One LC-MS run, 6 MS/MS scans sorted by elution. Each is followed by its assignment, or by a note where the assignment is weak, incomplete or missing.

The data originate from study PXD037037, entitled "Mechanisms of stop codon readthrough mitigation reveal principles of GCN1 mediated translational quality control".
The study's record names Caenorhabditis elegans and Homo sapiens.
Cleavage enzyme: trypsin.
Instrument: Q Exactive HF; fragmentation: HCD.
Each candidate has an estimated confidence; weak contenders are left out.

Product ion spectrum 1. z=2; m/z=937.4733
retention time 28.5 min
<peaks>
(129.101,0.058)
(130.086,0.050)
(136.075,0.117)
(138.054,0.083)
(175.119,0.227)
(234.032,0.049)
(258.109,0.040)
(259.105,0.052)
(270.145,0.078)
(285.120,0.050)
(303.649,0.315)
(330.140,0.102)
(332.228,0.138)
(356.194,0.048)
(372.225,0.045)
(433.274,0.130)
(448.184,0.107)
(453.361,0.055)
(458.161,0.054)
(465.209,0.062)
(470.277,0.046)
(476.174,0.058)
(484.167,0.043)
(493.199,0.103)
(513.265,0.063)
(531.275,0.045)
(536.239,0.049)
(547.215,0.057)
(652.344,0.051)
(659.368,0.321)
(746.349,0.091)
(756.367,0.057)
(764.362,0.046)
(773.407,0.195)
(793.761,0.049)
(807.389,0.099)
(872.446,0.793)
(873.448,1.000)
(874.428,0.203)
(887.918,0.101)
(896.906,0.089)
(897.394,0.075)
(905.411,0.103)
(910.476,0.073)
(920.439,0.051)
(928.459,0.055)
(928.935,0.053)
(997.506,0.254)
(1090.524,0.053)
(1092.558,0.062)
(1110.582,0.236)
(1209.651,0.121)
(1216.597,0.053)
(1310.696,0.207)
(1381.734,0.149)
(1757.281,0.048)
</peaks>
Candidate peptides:
1. ASGNYATVISHNPETK[Carbamidomethyl]K: 75%
Ion assignments: [(332.228, "y2"), (433.274, "y3"), (659.368, "y5"), (773.407, "y6"), (910.476, "y7"), (997.506, "y8"), (1110.582, "y9"), (1209.651, "y10"), (1310.696, "y11"), (1381.734, "y12"), (330.140, "b4"), (493.199, "b5"), (764.362, "b8"), (129.101, "y1-H2O"), (130.086, "y1-NH3"), (1092.558, "y9-H2O"), (476.174, "b5-NH3"), (547.215, "b6-NH3"), (746.349, "b8-H2O"), (465.209, "a5"), (928.459, "p-H2O²⁺"), (259.105, "internal-SGN"), (513.265, "internal-PETK[Carbamidomethyl]"), (136.075, "immonium Y")]

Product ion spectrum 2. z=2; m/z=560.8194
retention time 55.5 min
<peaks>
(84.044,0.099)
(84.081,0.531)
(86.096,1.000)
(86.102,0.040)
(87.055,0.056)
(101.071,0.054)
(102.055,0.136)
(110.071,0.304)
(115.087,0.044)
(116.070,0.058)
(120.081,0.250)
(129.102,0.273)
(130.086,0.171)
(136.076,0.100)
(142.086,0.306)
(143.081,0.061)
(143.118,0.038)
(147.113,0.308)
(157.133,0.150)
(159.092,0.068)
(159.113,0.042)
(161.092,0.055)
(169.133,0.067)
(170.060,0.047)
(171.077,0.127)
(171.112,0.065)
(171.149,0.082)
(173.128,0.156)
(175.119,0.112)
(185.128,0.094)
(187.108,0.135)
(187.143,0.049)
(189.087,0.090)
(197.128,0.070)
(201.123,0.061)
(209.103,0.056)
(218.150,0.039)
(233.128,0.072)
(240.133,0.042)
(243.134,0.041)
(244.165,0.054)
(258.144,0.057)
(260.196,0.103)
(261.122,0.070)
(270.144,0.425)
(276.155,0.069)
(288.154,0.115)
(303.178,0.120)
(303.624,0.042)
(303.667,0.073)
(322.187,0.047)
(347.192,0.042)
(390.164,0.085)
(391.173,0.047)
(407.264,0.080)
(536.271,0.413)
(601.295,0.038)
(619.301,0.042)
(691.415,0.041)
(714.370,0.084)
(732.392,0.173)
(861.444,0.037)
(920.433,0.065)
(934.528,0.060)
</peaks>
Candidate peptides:
1. K[Carboxymethyl]SGVGNIFIK: 75%
Ion assignments: [(147.113, "y1"), (260.196, "y2"), (407.264, "y3"), (691.415, "y6"), (934.528, "y9"), (601.295, "b6"), (714.370, "b7"), (861.444, "b8"), (129.102, "y1-H2O"), (130.086, "y1-NH3"), (159.113, "a1"), (84.081, "immonium K-NH3"), (86.096, "immonium L/I"), (87.055, "immonium N"), (120.081, "immonium F")]

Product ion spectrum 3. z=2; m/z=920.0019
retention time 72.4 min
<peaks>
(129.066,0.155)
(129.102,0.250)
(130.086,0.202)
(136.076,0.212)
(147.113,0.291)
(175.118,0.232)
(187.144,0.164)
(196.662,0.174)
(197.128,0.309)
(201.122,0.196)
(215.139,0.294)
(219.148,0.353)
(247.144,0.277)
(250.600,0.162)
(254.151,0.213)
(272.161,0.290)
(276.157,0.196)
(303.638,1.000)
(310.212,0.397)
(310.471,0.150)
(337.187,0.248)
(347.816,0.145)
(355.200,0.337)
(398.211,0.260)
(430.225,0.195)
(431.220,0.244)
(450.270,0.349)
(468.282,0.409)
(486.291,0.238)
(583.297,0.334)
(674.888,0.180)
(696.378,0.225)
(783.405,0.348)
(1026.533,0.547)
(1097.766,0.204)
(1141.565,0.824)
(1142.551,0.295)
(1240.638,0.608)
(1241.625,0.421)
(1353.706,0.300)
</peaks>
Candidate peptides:
1. LTLSALVDGK[Carboxymethyl]SINAGGHK: 75%
Ion assignments: [(147.113, "y1"), (398.211, "y4"), (583.297, "y6"), (696.378, "y7"), (783.405, "y8"), (1026.533, "y10"), (1141.565, "y11"), (1240.638, "y12"), (1353.706, "y13"), (215.139, "b2"), (486.291, "b5"), (129.102, "y1-H2O"), (130.086, "y1-NH3"), (197.128, "b2-H2O"), (310.212, "b3-H2O"), (468.282, "b5-H2O"), (187.144, "a2"), (129.066, "internal-AG"), (201.122, "internal-LS"), (254.151, "internal-LSA-H2O"), (272.161, "internal-LSA")]

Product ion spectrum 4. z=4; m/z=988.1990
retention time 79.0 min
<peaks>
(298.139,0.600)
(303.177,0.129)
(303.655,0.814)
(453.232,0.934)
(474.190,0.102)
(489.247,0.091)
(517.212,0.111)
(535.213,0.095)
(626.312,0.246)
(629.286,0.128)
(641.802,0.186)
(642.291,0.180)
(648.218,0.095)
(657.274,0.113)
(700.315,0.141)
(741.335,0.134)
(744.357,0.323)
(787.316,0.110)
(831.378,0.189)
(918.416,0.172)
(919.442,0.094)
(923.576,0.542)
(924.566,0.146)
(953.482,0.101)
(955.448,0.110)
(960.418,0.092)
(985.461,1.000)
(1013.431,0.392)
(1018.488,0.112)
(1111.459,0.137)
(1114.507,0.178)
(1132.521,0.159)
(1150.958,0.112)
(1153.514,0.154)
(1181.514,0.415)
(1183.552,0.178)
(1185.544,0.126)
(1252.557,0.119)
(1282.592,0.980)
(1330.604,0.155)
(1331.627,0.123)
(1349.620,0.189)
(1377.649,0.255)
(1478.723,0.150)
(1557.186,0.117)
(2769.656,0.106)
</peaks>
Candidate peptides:
1. LEAEGEAMEDAAAPGDDRGGTQEPAPVPAEPFDNTTYK via the M+3 peak: 55%
2. LEAEGEAMEDAAAPGDDRGGTQ[Deamidated]EPAPVPAEPFDNTTYK via the M+2 peak: 5%
Either deamidation, or the instrument picked a heavier isotope.
Ion assignments, taking the likeliest candidate: [(626.312, "y5"), (741.335, "y6"), (985.461, "y8"), (1114.507, "y9"), (1185.544, "y10"), (1282.592, "y11"), (641.802, "y11²⁺"), (1478.723, "y13"), (629.286, "b6"), (700.315, "b7"), (1013.431, "b21-H2O²⁺"), (298.139, "internal-EPA")]

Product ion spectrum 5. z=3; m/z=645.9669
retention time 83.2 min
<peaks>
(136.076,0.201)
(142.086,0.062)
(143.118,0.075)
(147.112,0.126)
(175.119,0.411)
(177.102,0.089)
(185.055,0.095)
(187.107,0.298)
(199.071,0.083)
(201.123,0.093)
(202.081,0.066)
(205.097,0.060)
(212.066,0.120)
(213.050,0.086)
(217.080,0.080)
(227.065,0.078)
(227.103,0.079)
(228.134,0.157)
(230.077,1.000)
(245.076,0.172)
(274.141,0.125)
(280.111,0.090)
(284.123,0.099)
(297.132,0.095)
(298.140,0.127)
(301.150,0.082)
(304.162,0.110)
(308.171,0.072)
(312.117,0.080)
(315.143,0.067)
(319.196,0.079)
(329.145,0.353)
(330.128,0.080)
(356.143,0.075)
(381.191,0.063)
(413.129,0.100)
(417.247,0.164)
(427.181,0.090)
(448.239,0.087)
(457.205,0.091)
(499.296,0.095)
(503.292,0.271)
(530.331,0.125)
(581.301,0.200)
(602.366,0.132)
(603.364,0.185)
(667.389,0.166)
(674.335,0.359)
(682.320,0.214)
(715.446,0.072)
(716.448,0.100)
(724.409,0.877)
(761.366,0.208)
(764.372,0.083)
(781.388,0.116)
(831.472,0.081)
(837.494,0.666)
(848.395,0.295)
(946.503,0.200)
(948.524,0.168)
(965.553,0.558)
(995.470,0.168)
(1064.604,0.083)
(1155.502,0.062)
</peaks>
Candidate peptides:
1. SK[Carboxymethyl]GFGFVC[Carbamidomethyl]FSSPEEATK: 70%
Ion assignments: [(147.112, "y1"), (319.196, "y3"), (448.239, "y4"), (674.335, "y6"), (761.366, "y7"), (381.191, "y7²⁺"), (848.395, "y8"), (995.470, "y9"), (1155.502, "y10"), (274.141, "b2"), (682.320, "b6"), (781.388, "b7")]

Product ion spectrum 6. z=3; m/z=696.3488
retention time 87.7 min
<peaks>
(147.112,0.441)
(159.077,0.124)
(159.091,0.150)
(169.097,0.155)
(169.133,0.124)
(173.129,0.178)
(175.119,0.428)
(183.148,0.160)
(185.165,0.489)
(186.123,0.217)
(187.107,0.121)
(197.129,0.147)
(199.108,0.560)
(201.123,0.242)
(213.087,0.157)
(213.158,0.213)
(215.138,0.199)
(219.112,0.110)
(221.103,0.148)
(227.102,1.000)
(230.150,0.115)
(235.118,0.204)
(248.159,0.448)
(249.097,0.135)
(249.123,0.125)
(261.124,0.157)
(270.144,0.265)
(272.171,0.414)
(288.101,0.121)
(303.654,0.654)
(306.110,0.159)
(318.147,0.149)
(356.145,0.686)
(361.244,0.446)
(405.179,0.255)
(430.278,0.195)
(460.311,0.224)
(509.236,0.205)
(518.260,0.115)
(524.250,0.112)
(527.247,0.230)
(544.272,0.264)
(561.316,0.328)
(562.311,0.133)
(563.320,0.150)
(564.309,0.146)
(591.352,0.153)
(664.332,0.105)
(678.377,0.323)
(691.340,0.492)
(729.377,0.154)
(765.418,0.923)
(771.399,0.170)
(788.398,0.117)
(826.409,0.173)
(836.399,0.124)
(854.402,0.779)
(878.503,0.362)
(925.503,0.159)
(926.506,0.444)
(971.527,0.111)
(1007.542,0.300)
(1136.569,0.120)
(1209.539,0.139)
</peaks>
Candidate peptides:
1. GETK[Carbamidomethyl]AFYPEEISSMVLTK: 60%
2. [Carbamidomethyl]-GETKAFYPEEISSMVLTK: 10%
Too few site-determining ions to place the modification firmly.
Ion assignments, taking the likeliest candidate: [(147.112, "y1"), (248.159, "y2"), (361.244, "y3"), (460.311, "y4"), (591.352, "y5"), (678.377, "y6"), (765.418, "y7"), (878.503, "y8"), (1007.542, "y9"), (544.272, "b5"), (691.340, "b6"), (854.402, "b7"), (1209.539, "b10"), (230.150, "y2-H2O"), (527.247, "b5-NH3"), (836.399, "b7-H2O"), (159.077, "a2"), (826.409, "a7"), (288.101, "internal-SSM-H2O"), (306.110, "internal-SSM"), (318.147, "internal-SMV"), (356.145, "internal-PEE"), (405.179, "internal-SSMV")]